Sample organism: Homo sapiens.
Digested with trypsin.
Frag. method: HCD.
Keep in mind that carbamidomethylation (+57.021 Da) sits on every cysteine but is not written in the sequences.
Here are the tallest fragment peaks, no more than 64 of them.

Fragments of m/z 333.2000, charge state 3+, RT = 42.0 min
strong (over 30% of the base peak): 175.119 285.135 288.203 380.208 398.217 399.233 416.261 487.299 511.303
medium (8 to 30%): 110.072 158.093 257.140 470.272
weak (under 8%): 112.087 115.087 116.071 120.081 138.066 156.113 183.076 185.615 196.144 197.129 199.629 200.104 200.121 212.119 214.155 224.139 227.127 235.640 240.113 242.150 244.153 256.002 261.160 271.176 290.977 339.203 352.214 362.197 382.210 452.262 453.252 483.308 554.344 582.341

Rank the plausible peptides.
HFLLAQLR
Match probability: 90%

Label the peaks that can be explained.
110.072 H immonium
112.087 R-NH3 immonium
120.081 F immonium
158.093 y1-NH3
175.119 y1
200.104 internal AQ
200.121 y3-NH3++
214.155 internal QL-CO
235.640 y4-NH3++
242.150 internal QL
244.153 y4++
257.140 a2
261.160 internal FL
271.176 y2-NH3
285.135 b2
288.203 y2
380.208 b3-H2O
398.217 b3
399.233 y3-NH3
416.261 y3
470.272 y4-NH3
483.308 a4
487.299 y4
511.303 b4
554.344 a5
582.341 b5